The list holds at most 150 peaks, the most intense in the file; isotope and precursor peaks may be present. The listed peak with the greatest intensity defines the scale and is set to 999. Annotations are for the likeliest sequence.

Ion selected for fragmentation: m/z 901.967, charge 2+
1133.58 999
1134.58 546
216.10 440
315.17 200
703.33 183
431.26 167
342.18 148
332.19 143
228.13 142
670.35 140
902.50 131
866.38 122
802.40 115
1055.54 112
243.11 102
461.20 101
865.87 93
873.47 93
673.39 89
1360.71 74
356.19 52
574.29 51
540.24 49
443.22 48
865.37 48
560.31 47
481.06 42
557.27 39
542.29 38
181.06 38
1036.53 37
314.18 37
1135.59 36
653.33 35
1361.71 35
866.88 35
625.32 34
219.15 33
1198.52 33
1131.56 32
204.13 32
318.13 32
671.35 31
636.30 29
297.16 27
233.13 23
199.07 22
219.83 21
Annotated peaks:
332.19: y3 +GQK
431.26: y4 +V
560.31: y5 +E
673.39: y6 +L
873.47: y8 +AE
1036.53: y9 +Y
1133.58: y10 +P
1360.71: y12 +NI
216.10: b2 +SQ
315.17: b3 +V
443.22: b4 +Q
557.27: b5 +N
670.35: b6 +I
314.18: y3-H2O
542.29: y5-H2O
199.07: b2-NH3
297.16: b3-H2O
540.24: b5-NH3
653.33: b6-NH3
228.13: internal QV
243.11: internal QN
342.18: internal VQN
356.19: internal QVQ
461.20: internal PYAE
703.33: internal PYAELE
1134.58: y10 13C
1135.59: y10 13C2
1361.71: y12 13C
Candidates, best first:
- SQVQNIPYAELEVGQK (confident, 99%)
Elemental formula: C79H127N21O27
Bond coverage: 11 of 15
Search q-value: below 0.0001
Protein: MaoC-like domain-containing protein (PA3302, G3XD52)
Organism: Pseudomonas aeruginosa
Observed mass: 1801.919 Da
Residues the ladder does not order: S1-Q2, A9-E10, G14-K16

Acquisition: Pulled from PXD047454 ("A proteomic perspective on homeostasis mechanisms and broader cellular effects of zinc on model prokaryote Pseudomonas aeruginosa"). Species sampled: Pseudomonas aeruginosa PAO1. Digestion enzyme: trypsin. The measurements were made on Q Exactive.